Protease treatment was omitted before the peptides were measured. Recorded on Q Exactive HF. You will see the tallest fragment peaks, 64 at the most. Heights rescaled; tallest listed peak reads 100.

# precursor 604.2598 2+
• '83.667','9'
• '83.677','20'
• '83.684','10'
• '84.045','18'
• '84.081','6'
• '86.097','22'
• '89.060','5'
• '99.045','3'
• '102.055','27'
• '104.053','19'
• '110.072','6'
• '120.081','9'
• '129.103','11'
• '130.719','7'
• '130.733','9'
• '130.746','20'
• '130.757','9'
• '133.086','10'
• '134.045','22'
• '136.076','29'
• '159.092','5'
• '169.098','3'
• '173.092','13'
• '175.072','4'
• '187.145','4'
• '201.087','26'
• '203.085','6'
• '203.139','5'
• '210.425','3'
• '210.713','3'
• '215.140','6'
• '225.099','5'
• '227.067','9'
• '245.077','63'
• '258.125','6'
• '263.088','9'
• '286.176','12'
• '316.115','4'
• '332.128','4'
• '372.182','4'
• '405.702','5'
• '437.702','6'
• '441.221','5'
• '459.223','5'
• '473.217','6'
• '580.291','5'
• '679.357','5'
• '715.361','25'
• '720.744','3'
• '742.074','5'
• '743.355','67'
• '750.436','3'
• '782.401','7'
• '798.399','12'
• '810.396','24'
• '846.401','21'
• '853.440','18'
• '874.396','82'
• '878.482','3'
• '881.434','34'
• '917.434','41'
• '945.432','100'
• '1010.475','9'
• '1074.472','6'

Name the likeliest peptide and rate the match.
M(+15.99)YRLYMAED
Confidence: 0.99

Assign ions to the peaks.
945.432 -> b7 | 874.396 -> b6 | 743.355 -> b5 | 245.077 -> y2-H2O | 917.434 -> a7 | 881.434 -> b7-CH4SO | 136.076 -> Imm-Y | 102.055 -> Imm-E | 201.087 -> internal AE | 715.361 -> a5 | 810.396 -> b6-CH4SO | 86.097 -> Imm-L/I | 134.045 -> y1 | 846.401 -> a6 | 104.053 -> Imm-M | 84.045 -> Imm-E-H2O | 173.092 -> internal AE-CO | 1010.475 -> b8-CH4SO | 263.088 -> y2 | 437.702 -> b6 2+ | 203.085 -> internal MA | 1074.472 -> b8 | 473.217 -> b7 2+ | 679.357 -> b5-CH4SO | 580.291 -> b4 | 372.182 -> b5 2+ | 316.115 -> y3-H2O | 332.128 -> internal MAE

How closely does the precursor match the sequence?
Theory gives m/z 604.2597; the error is then +0.1 ppm.

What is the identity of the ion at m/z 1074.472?
The peak at m/z 1074.472 is assigned to b8, which represents the first 8 residues (MYRLYMAE), charge 1+.

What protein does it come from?
Cytochrome b5 (CYB5A, P00167), residues 126 to 134.